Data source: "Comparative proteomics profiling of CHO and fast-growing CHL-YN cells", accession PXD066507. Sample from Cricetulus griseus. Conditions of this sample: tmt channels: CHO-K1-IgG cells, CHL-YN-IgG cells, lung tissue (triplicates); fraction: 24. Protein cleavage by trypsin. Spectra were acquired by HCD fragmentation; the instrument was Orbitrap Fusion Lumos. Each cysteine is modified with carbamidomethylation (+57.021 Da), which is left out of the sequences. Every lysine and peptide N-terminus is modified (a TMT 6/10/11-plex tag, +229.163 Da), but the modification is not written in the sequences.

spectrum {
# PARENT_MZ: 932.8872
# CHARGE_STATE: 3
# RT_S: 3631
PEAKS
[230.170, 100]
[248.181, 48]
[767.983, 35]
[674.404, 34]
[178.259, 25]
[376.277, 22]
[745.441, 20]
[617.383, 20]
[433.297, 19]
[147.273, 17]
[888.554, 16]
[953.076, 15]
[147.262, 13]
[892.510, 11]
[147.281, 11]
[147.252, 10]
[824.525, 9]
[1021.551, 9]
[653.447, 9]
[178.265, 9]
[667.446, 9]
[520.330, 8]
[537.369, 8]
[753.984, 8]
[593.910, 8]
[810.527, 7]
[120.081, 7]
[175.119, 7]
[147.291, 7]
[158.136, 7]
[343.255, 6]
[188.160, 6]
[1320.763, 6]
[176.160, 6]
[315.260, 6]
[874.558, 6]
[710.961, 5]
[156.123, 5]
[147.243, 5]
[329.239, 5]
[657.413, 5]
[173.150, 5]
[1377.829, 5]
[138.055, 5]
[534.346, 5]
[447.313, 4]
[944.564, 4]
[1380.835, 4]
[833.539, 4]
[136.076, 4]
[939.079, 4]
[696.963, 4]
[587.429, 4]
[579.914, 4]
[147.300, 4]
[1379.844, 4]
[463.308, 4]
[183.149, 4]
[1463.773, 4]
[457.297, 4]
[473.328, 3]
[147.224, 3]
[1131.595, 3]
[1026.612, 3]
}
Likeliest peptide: KKELFSNLQEFAGPSGK (confidence 0.99)
Modified residues: only the fixed ones | Elemental formula: C117[13C]16H214N26[15N]4O34 | Precursor error: +1.5 ppm | Bonds covered: 15 of 16 | Source protein: Methyltransferase-like protein 7A (Tmt1a, G3IFM4) | Location: 55-71 | Organism: Cricetulus griseus | Precursor neutral mass: 2795.640 Da | Stretches of unproven order: K2-E3
Identified fragments: imm(F) (120.081), cleaved tag (230.170), y1 (376.277), y2 (433.297), y3 (520.330), b3++ (537.369), b1 (587.429), b4++ (593.910), y4 (617.383), b5++ (667.446), y5 (674.404), b6++ (710.961), y6 (745.441), b7++ (767.983), b8++ (824.525), b9++ (888.554), y7 (892.510), b10-NH3++ (944.564), b10++ (953.076), y8 (1021.551), b11++ (1026.612), y9-H2O (1131.595), y12 (1463.773)